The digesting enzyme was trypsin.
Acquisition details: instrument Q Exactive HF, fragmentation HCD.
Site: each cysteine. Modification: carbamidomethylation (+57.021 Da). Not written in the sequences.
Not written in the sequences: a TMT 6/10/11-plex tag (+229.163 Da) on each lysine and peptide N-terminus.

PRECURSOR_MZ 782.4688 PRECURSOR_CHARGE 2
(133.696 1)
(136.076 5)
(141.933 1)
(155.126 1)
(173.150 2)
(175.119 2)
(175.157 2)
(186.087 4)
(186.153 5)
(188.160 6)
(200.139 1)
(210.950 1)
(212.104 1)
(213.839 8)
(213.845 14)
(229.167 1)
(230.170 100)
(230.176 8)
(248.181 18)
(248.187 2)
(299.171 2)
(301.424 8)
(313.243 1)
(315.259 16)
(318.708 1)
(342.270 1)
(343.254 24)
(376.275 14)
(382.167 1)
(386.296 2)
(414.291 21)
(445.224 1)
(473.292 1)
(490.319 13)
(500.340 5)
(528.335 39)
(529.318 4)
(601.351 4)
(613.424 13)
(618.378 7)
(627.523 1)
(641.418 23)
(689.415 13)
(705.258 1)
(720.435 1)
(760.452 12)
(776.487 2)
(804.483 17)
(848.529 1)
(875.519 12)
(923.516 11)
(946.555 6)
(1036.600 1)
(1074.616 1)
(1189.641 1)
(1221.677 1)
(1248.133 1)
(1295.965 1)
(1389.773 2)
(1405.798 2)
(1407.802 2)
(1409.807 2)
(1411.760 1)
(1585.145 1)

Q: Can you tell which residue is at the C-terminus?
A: It is lysine (K).

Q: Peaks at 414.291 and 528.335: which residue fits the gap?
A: gap=114.044; residue=asparagine (N); residue mass=114.043

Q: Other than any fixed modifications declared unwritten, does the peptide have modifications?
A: Nope.

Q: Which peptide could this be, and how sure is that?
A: LANIYAAQNK
Match confidence: confident

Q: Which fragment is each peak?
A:
136.076	Imm-Y
186.087	internal-AN
230.170	intact tag
299.171	internal-ANI
315.259	a1
343.254	b1
376.275	y1
386.296	a2
414.291	b2
473.292	y2-NH3
490.319	y2
500.340	a3
528.335	b3
601.351	y3-NH3
613.424	a4
618.378	y3
641.418	b4
689.415	y4
760.452	y5
776.487	a5
804.483	b5
875.519	b6
923.516	y6
946.555	b7
1036.600	y7
1074.616	b8
1221.677	y9

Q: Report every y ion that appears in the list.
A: y1, y2, y3, y4, y5, y6, y7 and y9.